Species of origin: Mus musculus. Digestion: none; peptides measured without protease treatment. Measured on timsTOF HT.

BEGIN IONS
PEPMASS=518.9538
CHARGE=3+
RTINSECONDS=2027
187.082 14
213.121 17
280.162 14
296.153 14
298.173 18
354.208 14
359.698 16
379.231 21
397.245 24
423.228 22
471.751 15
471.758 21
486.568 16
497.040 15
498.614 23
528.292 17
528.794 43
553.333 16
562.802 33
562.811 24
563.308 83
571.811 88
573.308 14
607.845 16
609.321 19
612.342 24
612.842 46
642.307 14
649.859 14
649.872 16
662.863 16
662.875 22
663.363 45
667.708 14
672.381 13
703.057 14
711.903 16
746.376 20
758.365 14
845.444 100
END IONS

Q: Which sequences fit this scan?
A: VGLAHMHVPLSVTPP (firm)

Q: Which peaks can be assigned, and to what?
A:
mz,ion
213.121,y2
296.153,b6-H2O++
298.173,internal-PLS
397.245,internal-VPLS
423.228,b8++
471.751,b9++
528.292,b10++
562.802,b11-H2O++
571.811,b11++
609.321,b6
612.342,b12-H2O++
662.863,b13-H2O++
746.376,b7
845.444,b8

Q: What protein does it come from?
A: Arylsulfatase G (Arsg, Q3TYD4), residues 245 to 259.

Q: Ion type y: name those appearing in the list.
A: y2.

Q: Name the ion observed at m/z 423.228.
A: m/z 423.228 is assigned as b8++, that is, the first 8 residues (VGLAHMHV), charge 2+.